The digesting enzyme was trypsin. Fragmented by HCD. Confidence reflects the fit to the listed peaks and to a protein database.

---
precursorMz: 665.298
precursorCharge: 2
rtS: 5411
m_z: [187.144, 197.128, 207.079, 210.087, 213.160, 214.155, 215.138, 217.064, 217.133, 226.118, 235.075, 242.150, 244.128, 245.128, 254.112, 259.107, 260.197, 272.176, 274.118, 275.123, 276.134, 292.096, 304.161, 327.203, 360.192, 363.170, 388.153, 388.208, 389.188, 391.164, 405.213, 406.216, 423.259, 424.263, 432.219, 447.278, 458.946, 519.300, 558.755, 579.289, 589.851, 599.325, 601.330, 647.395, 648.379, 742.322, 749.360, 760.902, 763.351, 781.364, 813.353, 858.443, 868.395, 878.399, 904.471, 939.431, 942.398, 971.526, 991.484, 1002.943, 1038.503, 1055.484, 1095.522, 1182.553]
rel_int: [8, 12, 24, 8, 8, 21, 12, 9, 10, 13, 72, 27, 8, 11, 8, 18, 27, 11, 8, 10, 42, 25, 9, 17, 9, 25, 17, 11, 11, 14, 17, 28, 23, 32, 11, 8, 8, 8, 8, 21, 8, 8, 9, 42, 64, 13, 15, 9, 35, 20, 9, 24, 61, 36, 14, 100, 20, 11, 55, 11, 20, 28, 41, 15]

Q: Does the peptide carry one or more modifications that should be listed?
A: Modified: yes (oxidation on M1 and oxidation on W7).

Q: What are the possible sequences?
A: M(+15.99)SGVASW(+15.99)FQER
Match probability: 90%

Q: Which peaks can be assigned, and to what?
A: 207.079 [a2] | 217.064 [b2-H2O] | 226.118 [internal SGV-H2O] | 235.075 [b2] | 244.128 [internal SGV] | 292.096 [b3] | 304.161 [y2] | 363.170 [a4] | 391.164 [b4] | 432.219 [y3] | 579.289 [y4] | 763.351 [y5-H2O] | 781.364 [y5] | 868.395 [y6] | 939.431 [y7] | 1038.503 [y8] | 1095.522 [y9] | 1182.553 [y10]

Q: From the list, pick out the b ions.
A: b2, b3 and b4.

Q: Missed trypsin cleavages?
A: No site was missed.

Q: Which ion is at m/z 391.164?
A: mz=391.164; ion=b4; description=the first 4 residues (MSGV), charge 1+